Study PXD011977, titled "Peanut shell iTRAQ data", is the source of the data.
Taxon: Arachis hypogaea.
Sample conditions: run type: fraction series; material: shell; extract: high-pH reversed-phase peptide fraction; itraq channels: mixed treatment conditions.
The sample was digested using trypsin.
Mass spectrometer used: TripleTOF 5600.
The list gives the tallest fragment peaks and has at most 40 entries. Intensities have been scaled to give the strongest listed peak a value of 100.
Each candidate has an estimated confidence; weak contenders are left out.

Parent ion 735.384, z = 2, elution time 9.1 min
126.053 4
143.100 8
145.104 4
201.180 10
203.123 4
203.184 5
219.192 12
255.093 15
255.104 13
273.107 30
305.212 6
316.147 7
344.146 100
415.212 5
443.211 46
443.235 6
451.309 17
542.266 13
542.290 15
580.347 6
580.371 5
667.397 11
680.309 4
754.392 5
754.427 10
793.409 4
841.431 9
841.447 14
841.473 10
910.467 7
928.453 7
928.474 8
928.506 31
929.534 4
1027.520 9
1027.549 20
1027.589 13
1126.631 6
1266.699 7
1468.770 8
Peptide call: [+42.0106]-TEAVVSSSSEK[+304.2054] (prob. 0.99)
Modified residues: acetylation on the N-terminus and an iTRAQ 8-plex tag on K11; Chemical formula: C54[13C]7H104N15[15N]O25; Theoretical neutral mass: 1468.7564 Da; Intensity explained: 58%; Bonds covered: 8 of 10; Order not fixed by the main ion series: T1-E2, E10-K11
Marked peaks: 255.093 is b2-H2O; 273.107 is b2; 305.212 is cleaved tag; 316.147 is a3; 344.146 is b3; 443.211 is b4; 542.290 is b5; 580.371 is y2; 667.397 is y3; 754.427 is y4; 841.447 is y5; 910.467 is y6-H2O; 928.474 is y6; 1027.549 is y7; 1126.631 is y8